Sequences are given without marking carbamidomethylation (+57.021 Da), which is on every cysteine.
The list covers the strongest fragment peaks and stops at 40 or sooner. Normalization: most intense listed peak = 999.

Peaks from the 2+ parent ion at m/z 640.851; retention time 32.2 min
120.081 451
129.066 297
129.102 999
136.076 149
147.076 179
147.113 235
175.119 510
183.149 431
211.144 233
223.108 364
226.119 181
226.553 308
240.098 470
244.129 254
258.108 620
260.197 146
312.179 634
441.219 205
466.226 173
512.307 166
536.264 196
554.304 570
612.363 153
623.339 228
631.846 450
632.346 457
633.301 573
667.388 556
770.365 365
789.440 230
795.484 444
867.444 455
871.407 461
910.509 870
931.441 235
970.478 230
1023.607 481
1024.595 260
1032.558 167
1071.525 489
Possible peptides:
1) EQIDKILEHR: 99%
Share of listed intensity explained: 41%; Backbone bonds with an ion: 8 of 9; Protein match: Transglutaminase-like enzyme, predicted cysteine protease (Ferpe_2004, H9UEV9); Location: 29-38; Neutral mass: 1279.687 Da
Identified fragments: 910.509 is y7, 312.179 is y2, 258.108 is b2, 554.304 is y4, 667.388 is y5, 175.119 is y1, 240.098 is b2-H2O, 632.346 is p-H2O²⁺+i, 631.846 is p-H2O²⁺, 795.484 is y6, 244.129 is internal DK, 441.219 is y3

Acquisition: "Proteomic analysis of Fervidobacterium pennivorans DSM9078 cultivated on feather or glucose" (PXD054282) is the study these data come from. The sample was taken from Fervidobacterium pennivorans DSM 9078. Sample conditions: strain: DSM 9078; genome: CP003260. The protein sample was treated with trypsin for digestion. Tandem mass spectra were obtained on Orbitrap Exploris 480.